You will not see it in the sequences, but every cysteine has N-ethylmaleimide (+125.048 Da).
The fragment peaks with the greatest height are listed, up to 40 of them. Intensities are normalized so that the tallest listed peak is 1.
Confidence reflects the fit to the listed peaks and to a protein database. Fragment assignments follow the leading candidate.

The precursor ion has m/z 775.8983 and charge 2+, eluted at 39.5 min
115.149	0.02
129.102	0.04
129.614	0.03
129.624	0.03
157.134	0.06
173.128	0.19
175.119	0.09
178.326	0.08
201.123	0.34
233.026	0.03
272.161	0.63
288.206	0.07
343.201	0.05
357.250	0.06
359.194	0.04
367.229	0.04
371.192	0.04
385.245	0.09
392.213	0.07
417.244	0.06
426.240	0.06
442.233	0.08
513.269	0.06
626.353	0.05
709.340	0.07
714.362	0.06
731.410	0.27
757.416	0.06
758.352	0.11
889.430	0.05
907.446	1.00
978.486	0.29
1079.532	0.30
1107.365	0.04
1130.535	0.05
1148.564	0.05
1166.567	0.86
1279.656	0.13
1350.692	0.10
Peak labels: y4+ = 392.21, y7+ +STE = 709.34, y9+ +PT = 907.45, y10+ +A = 978.49, y11+ +T = 1079.53, y12+ +S = 1166.57, y13+ +I = 1279.66, y14+ +A = 1350.69, b2+ +SL = 201.12, b3+ +A = 272.16, b4+ +I = 385.25, y1-H2O+ = 129.10, y9-H2O+ = 889.43, y12-H2O+ = 1148.56, b4-H2O+ = 367.23, b7-H2O+ = 626.35, a2+ = 173.13, a4+ = 357.25
Peptide candidates:
1. SLAISTAPTSTESASK (0.99)
Chemical formula: C64H111N17O27
Bonds covered: 8 of 15
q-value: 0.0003
Protein: FGENESH: predicted gene_11.27 protein (FGENESH: predicted gene_11.27, A0A0K3CMG8)
Position in protein: 252-267
Observed mass: 1549.782 Da
Termini: one end was not made by the enzyme
Order not fixed by the main ion series: S1-L2, P8-T9, S10-E12, S13-K16

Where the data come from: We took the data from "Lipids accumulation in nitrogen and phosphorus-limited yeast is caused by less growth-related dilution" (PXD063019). The study's record names Yarrowia lipolytica and Rhodotorula toruloides. Recorded for this sample: strain: IFO0880; material: cells; method: label-free data-dependent acquisition, Orbitrap Fusion Lumos. Cleaved with trypsin. Fragmentation was carried out by HCD.